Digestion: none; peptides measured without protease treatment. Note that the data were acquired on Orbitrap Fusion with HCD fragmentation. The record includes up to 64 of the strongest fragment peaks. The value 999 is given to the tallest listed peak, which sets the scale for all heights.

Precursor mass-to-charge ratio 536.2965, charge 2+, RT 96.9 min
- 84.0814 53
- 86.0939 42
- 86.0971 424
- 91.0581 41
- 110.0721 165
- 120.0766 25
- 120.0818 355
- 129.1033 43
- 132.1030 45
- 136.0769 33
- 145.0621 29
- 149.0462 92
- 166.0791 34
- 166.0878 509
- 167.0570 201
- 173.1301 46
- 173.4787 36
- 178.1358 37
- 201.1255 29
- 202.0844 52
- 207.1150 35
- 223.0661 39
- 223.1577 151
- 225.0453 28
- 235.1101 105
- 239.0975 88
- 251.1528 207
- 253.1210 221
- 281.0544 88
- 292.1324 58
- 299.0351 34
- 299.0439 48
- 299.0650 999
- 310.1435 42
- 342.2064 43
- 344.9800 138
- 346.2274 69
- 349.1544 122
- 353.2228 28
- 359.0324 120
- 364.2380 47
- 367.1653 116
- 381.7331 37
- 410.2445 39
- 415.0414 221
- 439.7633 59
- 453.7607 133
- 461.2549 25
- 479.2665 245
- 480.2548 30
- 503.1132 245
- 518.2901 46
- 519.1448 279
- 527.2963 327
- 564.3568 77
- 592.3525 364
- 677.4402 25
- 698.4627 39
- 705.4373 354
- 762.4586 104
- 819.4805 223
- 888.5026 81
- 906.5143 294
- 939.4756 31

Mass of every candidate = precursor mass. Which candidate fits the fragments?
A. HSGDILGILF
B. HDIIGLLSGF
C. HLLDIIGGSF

Choice C, HLLDIIGGSF. Counting the matched b and y ions gives 3 for A, 7 for B and 17 for C.

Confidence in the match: 99%
Ions assigned:
86.0971: imm(L/I)
110.0721: imm(H)
120.0818: imm(F)
145.0621: int(GS)
166.0878: y1
202.0844: int(GGS)
223.1577: a2
235.1101: y2-H2O
251.1528: b2
253.1210: y2
292.1324: y3-H2O
310.1435: y3
342.2064: int(LLD)
346.2274: b3-H2O
349.1544: y4-H2O
353.2228: b6(2+)
364.2380: b3
367.1653: y4
381.7331: b7(2+)
410.2445: b8(2+)
453.7607: b9(2+)
461.2549: b4-H2O
479.2665: b4
480.2548: y5
527.2963: precursor-H2O(2+)
564.3568: a5
592.3525: b5
677.4402: a6
705.4373: b6
762.4586: b7
819.4805: b8
888.5026: b9-H2O
906.5143: b9